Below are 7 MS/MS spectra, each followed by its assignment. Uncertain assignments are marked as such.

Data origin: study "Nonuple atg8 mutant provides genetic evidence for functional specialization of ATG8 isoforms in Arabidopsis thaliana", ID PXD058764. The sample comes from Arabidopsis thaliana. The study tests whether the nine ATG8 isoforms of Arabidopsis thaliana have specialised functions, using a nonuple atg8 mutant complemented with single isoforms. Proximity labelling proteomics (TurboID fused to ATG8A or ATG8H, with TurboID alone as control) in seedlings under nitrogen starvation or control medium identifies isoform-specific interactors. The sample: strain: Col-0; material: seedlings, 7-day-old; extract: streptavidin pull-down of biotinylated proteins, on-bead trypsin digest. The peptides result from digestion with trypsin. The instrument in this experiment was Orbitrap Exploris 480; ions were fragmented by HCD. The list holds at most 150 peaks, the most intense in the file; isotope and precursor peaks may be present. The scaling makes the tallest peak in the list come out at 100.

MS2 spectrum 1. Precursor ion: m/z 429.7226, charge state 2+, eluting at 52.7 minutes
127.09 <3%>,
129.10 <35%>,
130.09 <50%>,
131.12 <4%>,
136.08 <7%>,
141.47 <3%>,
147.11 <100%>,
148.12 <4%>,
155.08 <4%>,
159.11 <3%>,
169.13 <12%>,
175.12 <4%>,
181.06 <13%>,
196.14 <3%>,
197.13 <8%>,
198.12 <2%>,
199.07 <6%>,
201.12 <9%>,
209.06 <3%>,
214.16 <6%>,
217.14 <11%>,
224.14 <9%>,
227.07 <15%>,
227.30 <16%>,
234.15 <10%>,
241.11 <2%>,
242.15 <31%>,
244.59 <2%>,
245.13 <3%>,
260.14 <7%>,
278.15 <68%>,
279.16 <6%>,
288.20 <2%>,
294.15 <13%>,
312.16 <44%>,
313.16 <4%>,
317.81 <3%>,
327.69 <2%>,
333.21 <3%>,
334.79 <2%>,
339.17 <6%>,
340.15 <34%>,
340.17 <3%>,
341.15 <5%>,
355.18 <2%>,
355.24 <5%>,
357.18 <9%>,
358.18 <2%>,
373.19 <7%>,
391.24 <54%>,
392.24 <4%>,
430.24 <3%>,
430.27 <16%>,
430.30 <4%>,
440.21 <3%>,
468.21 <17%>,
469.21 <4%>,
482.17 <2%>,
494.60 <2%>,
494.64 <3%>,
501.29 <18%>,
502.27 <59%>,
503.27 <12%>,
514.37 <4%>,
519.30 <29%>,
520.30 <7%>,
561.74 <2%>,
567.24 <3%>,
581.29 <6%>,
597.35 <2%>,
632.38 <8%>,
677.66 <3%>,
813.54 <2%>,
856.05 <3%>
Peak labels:
* 147.11 = y1 +K
* 278.15 = y2 +M
* 391.24 = y3 +L
* 519.30 = y4 +Q
* 632.38 = y5 +I
* 227.07 = b2 +[-18.0106]-ED
* 340.15 = b3 +I
* 468.21 = b4 +Q
* 581.29 = b5 +L
* 129.10 = y1-H2O
* 130.09 = y1-NH3
* 260.14 = y2-H2O
* 501.29 = y4-H2O
* 502.27 = y4-NH3
* 209.06 = b2-H2O
* 199.07 = a2
* 312.16 = a3
* 440.21 = a4
* 214.16 = IQ-CO internal
* 217.14 = LM-CO internal
* 242.15 = IQ internal
* 245.13 = LM internal
* 355.24 = IQL internal
* 357.18 = DIQ internal
* 373.19 = QLM internal
* 148.12 = y1 13C
* 279.16 = y2 13C
* 313.16 = a3 13C
* 341.15 = b3 13C
* 358.18 = DIQ internal 13C
* 392.24 = y3 13C
* 469.21 = b4 13C
* 503.27 = y4-NH3 13C
* 520.30 = y4 13C
Candidate: [-18.0106]-EDIQLMK
Assignment confidence: likely

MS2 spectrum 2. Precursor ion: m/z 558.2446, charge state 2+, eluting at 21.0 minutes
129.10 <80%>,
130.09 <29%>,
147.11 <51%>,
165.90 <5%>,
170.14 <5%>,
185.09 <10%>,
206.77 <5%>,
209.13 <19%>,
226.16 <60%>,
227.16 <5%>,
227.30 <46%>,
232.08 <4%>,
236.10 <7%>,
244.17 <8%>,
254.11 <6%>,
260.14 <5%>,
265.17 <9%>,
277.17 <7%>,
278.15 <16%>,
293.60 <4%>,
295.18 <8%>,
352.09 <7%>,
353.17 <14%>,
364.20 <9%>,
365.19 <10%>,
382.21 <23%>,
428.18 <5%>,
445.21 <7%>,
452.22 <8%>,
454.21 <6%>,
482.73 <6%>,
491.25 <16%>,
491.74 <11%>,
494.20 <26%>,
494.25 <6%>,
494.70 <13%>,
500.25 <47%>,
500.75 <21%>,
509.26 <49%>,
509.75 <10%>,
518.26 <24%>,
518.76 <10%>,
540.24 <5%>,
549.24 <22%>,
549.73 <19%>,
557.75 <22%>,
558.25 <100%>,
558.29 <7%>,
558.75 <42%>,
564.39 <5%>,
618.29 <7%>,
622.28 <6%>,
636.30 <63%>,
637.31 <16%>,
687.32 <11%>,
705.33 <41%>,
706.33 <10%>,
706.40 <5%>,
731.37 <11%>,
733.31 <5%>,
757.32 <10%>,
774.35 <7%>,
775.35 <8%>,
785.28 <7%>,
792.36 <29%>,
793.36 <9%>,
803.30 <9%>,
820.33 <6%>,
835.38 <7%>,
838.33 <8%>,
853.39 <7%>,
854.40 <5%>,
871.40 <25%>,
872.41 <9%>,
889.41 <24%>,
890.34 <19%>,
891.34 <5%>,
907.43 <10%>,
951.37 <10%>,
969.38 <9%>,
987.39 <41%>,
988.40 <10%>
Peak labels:
* 147.11 = y1 +K
* 278.15 = y2 +M
* 365.19 = y3 +S
* 452.22 = y4 +S
* 636.30 = y6 +PS
* 803.30 = y7 +S[+79.9663]
* 890.34 = y8 +S
* 987.39 = y9 +P
* 494.20 = y9^2
* 226.16 = b2 +KP
* 838.33 = b8
* 969.38 = b9 +M
* 129.10 = y1-H2O
* 130.09 = y1-NH3
* 260.14 = y2-H2O
* 618.29 = y6-H2O
* 705.33 = y7-H3PO4
* 785.28 = y7-H2O
* 353.17 = y7-H3PO4^2
* 792.36 = y8-H3PO4
* 889.41 = y9-H3PO4
* 445.21 = y9-H3PO4^2
* 209.13 = b2-NH3
* 295.18 = b3-H2O
* 382.21 = b4-H3PO4
* 820.33 = b8-H2O
* 871.40 = b9-H3PO4
* 951.37 = b9-H2O
* 509.26 = p-H3PO4^2
* 549.24 = p-H2O^2
* 549.73 = p-NH3^2
* 558.25 = p^2
* 185.09 = PS internal
* 352.09 = PSS[+79.9663] internal
* 227.16 = b2 13C
* 494.70 = y9^2 13C
* 509.75 = p-H3PO4^2 13C
* 558.75 = p^2 13C
* 637.31 = y6 13C
* 706.33 = y7-H3PO4 13C
* 793.36 = y8-H3PO4 13C
* 872.41 = b9-H3PO4 13C
* 891.34 = y8 13C
* 988.40 = y9 13C
Candidate: KPSS[+79.9663]PSSSMK
Assignment confidence: near certain

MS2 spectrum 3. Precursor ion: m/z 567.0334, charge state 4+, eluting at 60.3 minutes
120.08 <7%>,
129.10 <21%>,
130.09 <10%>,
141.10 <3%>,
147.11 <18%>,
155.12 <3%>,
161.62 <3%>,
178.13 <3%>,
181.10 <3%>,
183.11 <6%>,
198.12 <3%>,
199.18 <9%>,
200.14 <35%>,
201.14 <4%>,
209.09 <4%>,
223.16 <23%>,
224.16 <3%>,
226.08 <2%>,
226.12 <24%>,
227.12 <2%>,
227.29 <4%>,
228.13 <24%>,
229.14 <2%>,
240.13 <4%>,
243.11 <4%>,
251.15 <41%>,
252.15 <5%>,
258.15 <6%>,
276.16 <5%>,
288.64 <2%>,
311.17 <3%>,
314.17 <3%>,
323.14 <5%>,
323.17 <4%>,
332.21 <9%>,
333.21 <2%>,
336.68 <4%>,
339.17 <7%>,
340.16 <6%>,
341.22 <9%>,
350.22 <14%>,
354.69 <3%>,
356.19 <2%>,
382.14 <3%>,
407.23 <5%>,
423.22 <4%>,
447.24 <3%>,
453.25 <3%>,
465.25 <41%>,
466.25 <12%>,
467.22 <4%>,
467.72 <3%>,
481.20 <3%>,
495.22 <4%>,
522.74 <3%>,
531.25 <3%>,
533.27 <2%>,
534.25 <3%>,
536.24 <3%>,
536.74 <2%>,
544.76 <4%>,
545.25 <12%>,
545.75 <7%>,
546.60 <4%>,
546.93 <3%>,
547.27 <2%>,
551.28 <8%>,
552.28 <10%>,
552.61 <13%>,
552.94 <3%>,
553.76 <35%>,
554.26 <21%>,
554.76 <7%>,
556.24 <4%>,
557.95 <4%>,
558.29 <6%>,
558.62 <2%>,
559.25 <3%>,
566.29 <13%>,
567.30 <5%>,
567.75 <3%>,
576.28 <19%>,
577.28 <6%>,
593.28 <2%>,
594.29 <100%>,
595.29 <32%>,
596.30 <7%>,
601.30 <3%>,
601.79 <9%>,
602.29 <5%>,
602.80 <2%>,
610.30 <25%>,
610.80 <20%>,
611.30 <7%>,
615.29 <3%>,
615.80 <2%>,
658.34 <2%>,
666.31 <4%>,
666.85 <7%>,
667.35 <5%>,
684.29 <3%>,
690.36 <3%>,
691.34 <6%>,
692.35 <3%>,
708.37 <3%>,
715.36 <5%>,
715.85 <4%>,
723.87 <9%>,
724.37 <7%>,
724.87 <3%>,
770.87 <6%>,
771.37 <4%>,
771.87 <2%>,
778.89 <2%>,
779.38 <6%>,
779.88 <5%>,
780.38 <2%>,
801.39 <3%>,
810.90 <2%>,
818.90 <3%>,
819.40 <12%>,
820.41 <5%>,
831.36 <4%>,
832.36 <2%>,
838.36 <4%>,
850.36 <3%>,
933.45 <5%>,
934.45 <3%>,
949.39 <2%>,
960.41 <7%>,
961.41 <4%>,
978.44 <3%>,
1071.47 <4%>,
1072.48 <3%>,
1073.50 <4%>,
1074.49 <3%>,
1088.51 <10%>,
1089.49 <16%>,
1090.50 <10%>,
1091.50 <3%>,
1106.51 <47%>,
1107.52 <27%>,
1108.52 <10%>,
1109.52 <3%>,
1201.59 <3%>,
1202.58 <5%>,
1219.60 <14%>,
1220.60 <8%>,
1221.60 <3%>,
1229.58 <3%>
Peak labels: -
Candidate: none found

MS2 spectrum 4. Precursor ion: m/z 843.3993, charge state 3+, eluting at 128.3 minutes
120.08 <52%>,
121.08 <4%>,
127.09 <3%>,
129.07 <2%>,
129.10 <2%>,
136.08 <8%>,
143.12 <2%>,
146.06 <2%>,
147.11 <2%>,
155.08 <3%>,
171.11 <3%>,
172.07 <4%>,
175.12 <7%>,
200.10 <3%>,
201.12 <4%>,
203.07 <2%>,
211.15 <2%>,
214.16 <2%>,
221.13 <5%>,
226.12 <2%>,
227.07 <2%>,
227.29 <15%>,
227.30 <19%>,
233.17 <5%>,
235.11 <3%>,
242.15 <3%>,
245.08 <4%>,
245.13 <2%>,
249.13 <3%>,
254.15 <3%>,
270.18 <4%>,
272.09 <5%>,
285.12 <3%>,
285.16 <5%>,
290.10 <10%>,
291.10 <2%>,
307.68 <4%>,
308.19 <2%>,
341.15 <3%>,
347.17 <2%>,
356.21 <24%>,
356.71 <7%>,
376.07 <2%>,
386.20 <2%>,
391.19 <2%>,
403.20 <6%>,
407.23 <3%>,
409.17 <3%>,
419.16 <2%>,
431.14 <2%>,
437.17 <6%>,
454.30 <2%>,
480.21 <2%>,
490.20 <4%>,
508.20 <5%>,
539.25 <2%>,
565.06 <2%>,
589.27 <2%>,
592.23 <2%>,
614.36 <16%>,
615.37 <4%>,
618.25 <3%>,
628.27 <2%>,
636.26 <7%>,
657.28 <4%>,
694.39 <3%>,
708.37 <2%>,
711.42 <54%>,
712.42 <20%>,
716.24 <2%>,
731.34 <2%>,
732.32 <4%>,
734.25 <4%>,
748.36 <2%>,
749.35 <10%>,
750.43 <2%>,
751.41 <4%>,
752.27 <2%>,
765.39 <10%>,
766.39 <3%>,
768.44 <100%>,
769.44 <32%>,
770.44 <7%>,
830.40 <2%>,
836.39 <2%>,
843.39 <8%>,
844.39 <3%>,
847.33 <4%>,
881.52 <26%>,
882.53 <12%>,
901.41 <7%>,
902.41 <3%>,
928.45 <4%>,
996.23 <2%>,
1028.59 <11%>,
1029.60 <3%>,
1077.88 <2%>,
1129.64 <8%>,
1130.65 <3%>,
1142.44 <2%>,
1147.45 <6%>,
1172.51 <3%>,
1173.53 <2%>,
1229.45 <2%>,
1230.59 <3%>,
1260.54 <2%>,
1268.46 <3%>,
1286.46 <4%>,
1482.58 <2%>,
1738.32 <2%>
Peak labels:
* 175.12 = y1 +R
* 614.36 = y6
* 307.68 = y6^2
* 711.42 = y7 +P
* 356.21 = y7^2
* 768.44 = y8 +G
* 881.52 = y9 +I
* 1028.59 = y10 +F
* 1129.64 = y11 +T
* 751.41 = y15^2
* 290.10 = b3 +SSD
* 437.17 = b4 +F
* 508.20 = b5 +A
* 636.26 = b6 +Q
* 749.35 = b7 +L
* 1229.45 = b11
* 1286.46 = b12 +G
* 694.39 = y7-NH3
* 750.43 = y8-H2O
* 272.09 = b3-H2O
* 419.16 = b4-H2O
* 490.20 = b5-H2O
* 618.25 = b6-H2O
* 731.34 = b7-H2O
* 732.32 = b7-NH3
* 1268.46 = b12-H2O
* 1482.58 = b14-H2O
* 409.17 = a4
* 480.21 = a5
* 127.09 = GP-CO internal
* 143.12 = GL-CO internal
* 155.08 = GP internal
* 171.11 = GL internal
* 200.10 = AQ internal
* 203.07 = SD internal
* 214.16 = QL-CO internal
* 221.13 = TF-CO internal
* 227.07 = ED-H2O internal
* 242.15 = QL internal
* 245.08 = ED internal
* 249.13 = TF internal
* 347.17 = FAQ internal
* 120.08 = immonium F
* 121.08 = immonium F 13C
* 291.10 = b3 13C
* 308.19 = y6^2 13C
* 356.71 = y7^2 13C
* 615.37 = y6 13C
* 712.42 = y7 13C
* 769.44 = y8 13C
* 770.44 = y8 13C2
* 882.53 = y9 13C
* 1029.60 = y10 13C
* 1130.65 = y11 13C
Candidate: SSDFAQLC[+45.9877]EDSGLTFIGPPASAIR
Assignment confidence: near certain

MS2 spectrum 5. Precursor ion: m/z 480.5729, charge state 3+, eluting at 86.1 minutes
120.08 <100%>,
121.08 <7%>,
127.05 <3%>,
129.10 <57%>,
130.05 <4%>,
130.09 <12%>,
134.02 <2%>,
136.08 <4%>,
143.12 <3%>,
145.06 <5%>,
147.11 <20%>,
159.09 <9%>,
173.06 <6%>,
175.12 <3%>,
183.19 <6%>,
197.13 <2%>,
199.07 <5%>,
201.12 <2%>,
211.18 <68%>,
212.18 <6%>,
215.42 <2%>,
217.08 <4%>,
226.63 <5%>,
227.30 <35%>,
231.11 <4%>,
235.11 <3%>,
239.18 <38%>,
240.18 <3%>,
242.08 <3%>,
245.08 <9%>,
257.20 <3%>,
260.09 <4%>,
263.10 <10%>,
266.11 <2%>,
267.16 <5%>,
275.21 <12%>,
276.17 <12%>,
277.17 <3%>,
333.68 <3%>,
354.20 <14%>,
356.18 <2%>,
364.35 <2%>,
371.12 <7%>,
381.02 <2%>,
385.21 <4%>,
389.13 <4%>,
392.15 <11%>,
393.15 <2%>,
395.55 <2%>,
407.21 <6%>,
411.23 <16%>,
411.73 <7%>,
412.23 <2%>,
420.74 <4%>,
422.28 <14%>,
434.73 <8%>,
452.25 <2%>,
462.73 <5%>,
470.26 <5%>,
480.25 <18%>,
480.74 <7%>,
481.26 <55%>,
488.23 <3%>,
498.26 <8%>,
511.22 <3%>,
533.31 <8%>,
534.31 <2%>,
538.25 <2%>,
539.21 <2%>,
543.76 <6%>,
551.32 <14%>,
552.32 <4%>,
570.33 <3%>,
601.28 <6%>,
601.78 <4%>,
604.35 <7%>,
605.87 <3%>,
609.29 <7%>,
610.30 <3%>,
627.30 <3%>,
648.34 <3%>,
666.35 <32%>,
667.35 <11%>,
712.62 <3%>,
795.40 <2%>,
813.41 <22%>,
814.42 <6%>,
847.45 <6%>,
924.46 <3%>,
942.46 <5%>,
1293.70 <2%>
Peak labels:
* 147.11 = y1 +K
* 275.21 = y2 +K
* 422.28 = y3 +F
* 551.32 = y4 +E
* 666.35 = y5 +D
* 333.68 = y5^2
* 813.41 = y6 +F
* 407.21 = y6^2
* 942.46 = y7 +E
* 543.76 = y9^2 +GS
* 601.28 = y10^2 +D
* 239.18 = b2 +[+26.0157]-IV
* 354.20 = b3 +D
* 411.23 = b4 +G
* 498.26 = b5 +S
* 627.30 = b6 +E
* 129.10 = y1-H2O
* 130.09 = y1-NH3
* 257.20 = y2-H2O
* 533.31 = y4-H2O
* 267.16 = y4-H2O^2
* 648.34 = y5-H2O
* 795.40 = y6-H2O
* 462.73 = y7-H2O^2
* 609.29 = b6-H2O
* 211.18 = a2
* 470.26 = a5
* 127.05 = GS-H2O internal
* 145.06 = GS internal
* 173.06 = DG internal
* 199.07 = SE-H2O internal
* 217.08 = SE internal
* 235.11 = FD-CO internal
* 242.08 = DGS-H2O internal
* 245.08 = DE internal
* 260.09 = DGS internal
* 263.10 = FD internal
* 276.17 = FK internal
* 389.13 = DGSE internal
* 392.15 = EFD internal
* 539.21 = FDEF internal
* 120.08 = immonium F
* 121.08 = immonium F 13C
* 212.18 = a2 13C
* 240.18 = b2 13C
* 277.17 = FK internal 13C
* 393.15 = EFD internal 13C
* 412.23 = b4 13C
* 534.31 = y4-H2O 13C
* 552.32 = y4 13C
* 601.78 = y10^2 13C
* 610.30 = b6-H2O 13C
* 667.35 = y5 13C
* 814.42 = y6 13C
Candidate: [+26.0157]-IVDGSEFDEFKK
Assignment confidence: very likely

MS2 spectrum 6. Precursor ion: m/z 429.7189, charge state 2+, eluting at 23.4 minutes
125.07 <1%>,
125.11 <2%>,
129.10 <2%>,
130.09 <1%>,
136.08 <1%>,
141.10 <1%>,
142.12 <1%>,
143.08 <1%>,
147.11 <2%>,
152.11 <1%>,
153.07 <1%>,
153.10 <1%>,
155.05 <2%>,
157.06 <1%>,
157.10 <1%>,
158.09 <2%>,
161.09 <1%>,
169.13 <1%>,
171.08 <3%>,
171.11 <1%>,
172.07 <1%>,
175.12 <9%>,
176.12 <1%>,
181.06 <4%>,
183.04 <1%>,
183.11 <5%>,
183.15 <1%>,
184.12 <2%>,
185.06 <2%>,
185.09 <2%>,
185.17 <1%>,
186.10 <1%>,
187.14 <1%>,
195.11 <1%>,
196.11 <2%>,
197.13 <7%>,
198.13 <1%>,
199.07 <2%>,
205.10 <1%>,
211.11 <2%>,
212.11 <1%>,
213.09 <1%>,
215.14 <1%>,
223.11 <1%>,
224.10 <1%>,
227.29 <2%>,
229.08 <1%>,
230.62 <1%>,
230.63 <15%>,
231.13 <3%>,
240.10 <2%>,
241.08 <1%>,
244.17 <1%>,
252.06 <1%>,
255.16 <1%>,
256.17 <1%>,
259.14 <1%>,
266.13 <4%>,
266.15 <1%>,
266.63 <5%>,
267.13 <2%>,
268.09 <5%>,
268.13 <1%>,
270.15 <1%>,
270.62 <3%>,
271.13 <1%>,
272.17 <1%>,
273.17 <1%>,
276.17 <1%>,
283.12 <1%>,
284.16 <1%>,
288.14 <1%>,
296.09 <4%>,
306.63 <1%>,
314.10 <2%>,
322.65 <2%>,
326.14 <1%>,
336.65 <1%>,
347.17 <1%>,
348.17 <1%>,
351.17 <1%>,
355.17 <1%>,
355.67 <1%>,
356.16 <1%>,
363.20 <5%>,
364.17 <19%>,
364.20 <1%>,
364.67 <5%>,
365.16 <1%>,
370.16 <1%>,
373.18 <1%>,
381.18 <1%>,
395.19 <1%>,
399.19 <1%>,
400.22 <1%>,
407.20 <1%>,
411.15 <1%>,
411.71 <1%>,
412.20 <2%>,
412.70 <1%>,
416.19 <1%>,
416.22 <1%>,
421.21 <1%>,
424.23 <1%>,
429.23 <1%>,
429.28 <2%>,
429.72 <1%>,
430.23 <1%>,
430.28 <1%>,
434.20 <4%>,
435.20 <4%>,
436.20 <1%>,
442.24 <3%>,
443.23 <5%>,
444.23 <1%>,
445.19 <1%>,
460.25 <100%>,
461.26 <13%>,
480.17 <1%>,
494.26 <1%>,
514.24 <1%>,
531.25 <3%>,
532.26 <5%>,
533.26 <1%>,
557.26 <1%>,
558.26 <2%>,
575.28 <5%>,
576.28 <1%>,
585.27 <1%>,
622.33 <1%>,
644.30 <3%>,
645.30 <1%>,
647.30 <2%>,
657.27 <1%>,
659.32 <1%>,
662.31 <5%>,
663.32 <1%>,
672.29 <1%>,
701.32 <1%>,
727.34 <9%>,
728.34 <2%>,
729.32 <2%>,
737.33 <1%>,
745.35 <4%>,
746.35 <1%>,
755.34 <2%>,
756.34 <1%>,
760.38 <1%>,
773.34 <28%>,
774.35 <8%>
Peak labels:
* 175.12 = y1 +R
* 276.17 = y2 +T
* 363.20 = y3 +S
* 460.25 = y4 +P
* 230.63 = y4^2
* 575.28 = y5 +D
* 288.14 = y5^2
* 662.31 = y6 +S
* 745.35 = y7 +T[-18.0106]
* 373.18 = y7^2
* 197.13 = b2 +LT[-18.0106]
* 284.16 = b3 +S
* 399.19 = b4 +D
* 158.09 = y1-NH3
* 259.14 = y2-NH3
* 442.24 = y4-H2O
* 443.23 = y4-NH3
* 557.26 = y5-H2O
* 558.26 = y5-NH3
* 644.30 = y6-H2O
* 322.65 = y6-H2O^2
* 727.34 = y7-H2O
* 364.17 = y7-H2O^2
* 266.15 = b3-H2O
* 381.18 = b4-H2O
* 169.13 = a2
* 256.17 = a3
* 421.21 = p-NH3^2
* 429.72 = p^2
* 143.08 = T[-18.0106]S-CO internal
* 153.07 = T[-18.0106]S-H2O internal
* 157.10 = PS-CO internal
* 171.08 = T[-18.0106]S internal
* 185.09 = PS internal
* 213.09 = DP internal
* 176.12 = y1 13C
* 186.10 = PS internal 13C
* 198.13 = b2 13C
* 231.13 = y4^2 13C
* 364.67 = y7-H2O^2 13C
* 444.23 = y4-NH3 13C
* 461.26 = y4 13C
* 576.28 = y5 13C
* 645.30 = y6-H2O 13C
* 663.32 = y6 13C
* 728.34 = y7-H2O 13C
* 746.35 = y7 13C
Candidate: LT[-18.0106]SDPSTR
Assignment confidence: very likely

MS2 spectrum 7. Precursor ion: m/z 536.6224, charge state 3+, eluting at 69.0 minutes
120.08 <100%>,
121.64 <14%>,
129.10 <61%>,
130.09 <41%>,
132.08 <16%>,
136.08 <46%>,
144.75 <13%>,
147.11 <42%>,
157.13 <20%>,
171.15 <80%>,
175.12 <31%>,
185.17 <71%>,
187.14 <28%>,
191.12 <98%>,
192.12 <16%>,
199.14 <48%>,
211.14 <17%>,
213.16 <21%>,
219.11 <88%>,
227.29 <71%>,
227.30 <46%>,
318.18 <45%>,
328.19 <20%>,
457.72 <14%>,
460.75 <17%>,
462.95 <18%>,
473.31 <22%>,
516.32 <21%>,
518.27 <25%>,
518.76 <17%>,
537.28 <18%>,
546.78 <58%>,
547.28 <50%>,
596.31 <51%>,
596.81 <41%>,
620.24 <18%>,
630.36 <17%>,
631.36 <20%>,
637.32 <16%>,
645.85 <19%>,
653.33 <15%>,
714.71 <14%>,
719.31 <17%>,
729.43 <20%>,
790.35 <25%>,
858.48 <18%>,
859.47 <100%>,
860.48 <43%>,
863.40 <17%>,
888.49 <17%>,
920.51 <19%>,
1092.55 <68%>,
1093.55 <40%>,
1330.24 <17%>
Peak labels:
* 147.11 = y1 +K
* 473.31 = y5
* 460.75 = y10^2
* 518.27 = y11^2 +D
* 1092.55 = y12 +G
* 546.78 = y12^2
* 596.31 = y13^2 +V
* 645.85 = y14^2 +V
* 219.11 = b2 +AF
* 318.18 = b3 +V
* 516.32 = b5 +VV
* 653.33 = b14^2
* 129.10 = y1-H2O
* 130.09 = y1-NH3
* 191.12 = a2
* 171.15 = VV-CO internal
* 199.14 = VV internal
* 120.08 = immonium F
* 192.12 = a2 13C
* 518.76 = y11^2 13C
* 547.28 = y12^2 13C
* 596.81 = y13^2 13C
* 1093.55 = y12 13C
Candidate: AFVVVGDGN[-17.0265]GHVGLGVK
Assignment confidence: likely